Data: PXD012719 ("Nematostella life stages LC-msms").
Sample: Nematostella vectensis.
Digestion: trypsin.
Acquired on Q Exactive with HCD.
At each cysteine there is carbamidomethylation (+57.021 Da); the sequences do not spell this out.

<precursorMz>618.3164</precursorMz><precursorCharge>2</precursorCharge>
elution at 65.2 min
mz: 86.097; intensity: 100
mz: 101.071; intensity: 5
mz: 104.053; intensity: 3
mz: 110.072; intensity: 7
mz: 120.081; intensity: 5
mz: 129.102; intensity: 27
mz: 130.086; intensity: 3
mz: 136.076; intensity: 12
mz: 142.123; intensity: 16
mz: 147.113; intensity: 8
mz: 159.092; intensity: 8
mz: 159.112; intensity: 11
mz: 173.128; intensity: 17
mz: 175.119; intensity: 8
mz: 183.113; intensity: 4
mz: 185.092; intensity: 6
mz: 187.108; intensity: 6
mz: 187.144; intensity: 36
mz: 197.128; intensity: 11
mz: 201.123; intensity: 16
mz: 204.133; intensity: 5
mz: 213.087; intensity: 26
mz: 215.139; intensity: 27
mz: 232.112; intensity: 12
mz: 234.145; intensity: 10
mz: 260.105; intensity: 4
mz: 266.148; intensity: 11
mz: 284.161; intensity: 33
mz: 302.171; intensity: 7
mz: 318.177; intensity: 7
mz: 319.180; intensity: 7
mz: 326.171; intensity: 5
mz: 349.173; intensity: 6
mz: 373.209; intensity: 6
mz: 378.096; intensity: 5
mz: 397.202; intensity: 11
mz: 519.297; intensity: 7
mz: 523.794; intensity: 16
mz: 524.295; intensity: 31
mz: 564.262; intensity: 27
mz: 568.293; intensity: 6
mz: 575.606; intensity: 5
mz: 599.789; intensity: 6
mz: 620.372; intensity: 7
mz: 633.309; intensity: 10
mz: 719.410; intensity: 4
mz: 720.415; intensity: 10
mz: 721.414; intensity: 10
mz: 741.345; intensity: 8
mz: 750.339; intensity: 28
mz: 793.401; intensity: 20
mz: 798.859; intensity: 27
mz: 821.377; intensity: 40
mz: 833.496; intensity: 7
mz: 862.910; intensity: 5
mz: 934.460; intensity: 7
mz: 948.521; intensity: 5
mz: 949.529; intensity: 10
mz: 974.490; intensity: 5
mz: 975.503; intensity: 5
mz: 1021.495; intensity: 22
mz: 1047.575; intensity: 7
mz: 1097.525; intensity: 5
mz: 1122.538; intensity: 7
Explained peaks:
- y1, 147.113
- y2, 234.145
- y3, 349.173
- y5, 564.262
- y6, 750.339
- y7, 821.377
- y8, 934.460
- y9, 1021.495
- y10, 1122.538
- b2, 215.139
- b3, 302.171
- y1-H2O, 129.102
- y1-NH3, 130.086
- b2-H2O, 197.128
- b3-H2O, 284.161
- a2, 187.144
- internal-SI-CO, 173.128
- internal-SI-H2O, 183.113
- internal-SI, 201.123
- internal-TSIA, 373.209
- imm(L/I), 86.097
- imm(Q), 101.071
- imm(W), 159.092
ID: ITSIAWSQDSK
Estimated confidence: near certain
PTMs: none; Calculated monoisotopic mass: 1234.6194 Da; Bonds covered: 9 of 10; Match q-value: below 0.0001; Neutral mass: 1234.618 Da